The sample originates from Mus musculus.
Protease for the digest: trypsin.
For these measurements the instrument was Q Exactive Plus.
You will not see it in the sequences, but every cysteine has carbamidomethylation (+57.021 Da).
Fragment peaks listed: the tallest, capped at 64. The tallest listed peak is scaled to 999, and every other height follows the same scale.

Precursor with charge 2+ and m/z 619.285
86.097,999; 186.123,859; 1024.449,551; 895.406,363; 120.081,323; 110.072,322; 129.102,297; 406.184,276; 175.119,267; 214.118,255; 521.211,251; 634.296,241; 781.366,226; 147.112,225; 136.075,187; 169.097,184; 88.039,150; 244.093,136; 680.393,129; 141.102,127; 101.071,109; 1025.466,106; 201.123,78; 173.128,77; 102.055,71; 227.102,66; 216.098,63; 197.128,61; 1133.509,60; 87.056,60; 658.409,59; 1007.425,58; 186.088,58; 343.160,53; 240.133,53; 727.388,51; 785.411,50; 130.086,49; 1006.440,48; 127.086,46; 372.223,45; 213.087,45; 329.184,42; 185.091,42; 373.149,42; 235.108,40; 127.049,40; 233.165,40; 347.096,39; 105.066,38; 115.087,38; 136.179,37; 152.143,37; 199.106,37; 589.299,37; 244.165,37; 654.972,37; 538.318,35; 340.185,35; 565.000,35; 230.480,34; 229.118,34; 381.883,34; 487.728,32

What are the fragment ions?
175.119 y1 +R | 406.184 y3 +AC | 521.211 y4 +D | 634.296 y5 +L | 781.366 y6 +F | 895.406 y7 +N | 1024.449 y8 +E | 214.118 b2 +NV | 343.160 b3 +E | 1006.440 y8-18 | 1007.425 y8-17 | 87.056 a1 | 186.123 a2 | 201.123 VE-28 internal | 216.098 EN-28 internal | 229.118 VE internal | 244.093 EN internal | 86.097 imm. L/I | 88.039 imm. D | 102.055 imm. E | 120.081 imm. F

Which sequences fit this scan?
{"NVENFLDACR": "99%"}

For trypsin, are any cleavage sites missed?
No.